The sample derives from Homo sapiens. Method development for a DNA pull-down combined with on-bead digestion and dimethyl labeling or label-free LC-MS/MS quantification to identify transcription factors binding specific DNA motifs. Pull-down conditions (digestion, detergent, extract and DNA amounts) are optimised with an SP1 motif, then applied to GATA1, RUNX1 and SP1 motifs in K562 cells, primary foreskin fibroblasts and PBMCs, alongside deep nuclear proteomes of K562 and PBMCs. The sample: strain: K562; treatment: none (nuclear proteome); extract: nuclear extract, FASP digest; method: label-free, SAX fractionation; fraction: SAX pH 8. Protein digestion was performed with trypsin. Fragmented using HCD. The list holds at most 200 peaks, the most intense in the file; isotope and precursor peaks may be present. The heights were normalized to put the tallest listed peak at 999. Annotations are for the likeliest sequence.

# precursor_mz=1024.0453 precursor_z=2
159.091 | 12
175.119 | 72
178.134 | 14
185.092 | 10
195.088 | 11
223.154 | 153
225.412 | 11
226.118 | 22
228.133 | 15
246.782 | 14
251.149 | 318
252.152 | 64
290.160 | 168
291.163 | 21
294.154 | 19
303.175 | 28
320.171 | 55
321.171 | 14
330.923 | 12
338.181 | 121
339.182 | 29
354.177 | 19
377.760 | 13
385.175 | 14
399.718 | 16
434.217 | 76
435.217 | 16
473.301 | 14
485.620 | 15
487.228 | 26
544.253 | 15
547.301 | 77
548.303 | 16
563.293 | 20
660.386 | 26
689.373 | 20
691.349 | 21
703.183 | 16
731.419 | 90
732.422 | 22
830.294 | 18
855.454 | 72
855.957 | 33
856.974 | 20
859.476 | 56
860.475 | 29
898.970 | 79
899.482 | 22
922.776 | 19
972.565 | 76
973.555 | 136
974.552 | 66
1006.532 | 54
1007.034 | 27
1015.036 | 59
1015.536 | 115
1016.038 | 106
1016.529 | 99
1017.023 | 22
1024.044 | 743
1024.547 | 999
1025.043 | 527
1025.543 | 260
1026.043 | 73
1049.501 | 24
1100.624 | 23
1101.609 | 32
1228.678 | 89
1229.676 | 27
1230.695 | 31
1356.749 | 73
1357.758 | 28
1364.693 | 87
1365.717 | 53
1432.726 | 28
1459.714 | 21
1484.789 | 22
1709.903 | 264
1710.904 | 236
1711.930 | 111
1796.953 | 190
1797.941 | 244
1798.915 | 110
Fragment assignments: 175.119 is y1; 303.175 is y2; 434.217 is y3; 547.301 is y4; 660.386 is y5; 731.419 is y6; 859.476 is y7; 972.565 is y8; 1100.624 is y9; 1228.678 is y10; 1356.749 is y11; 1484.789 is y12; 1709.903 is y14; 855.454 is y14++; 1796.953 is y15; 898.970 is y15++; 251.149 is b2; 338.181 is b3; 563.293 is b5; 691.349 is b6; 320.171 is b3-H2O; 223.154 is a2; 1015.036 is parent-H2O++; 1015.536 is parent-NH3++; 1024.044 is parent++; 185.092 is internal SP; 226.118 is internal PQ; 354.177 is internal PQQ; 252.152 is b2 M+1; 321.171 is b3-H2O M+1; 339.182 is b3 M+1; 435.217 is y3 M+1; 548.303 is y4 M+1; 732.422 is y6 M+1; 855.957 is y14++ M+1; 860.475 is y7 M+1; 1016.038 is parent-NH3++ M+1; 1024.547 is parent++ M+1; 1025.043 is parent++ M+2; 1025.543 is parent++ M+3; 1229.676 is y10 M+1; 1357.758 is y11 M+1; 1710.904 is y14 M+1
Match: HLSPQQQQQLQALLMQR
Match probability: 99%
Precursor error: -1.6 ppm
Precursor neutral mass: 2046.076 Da
Stretches of unproven order: H1-L2, P4-Q5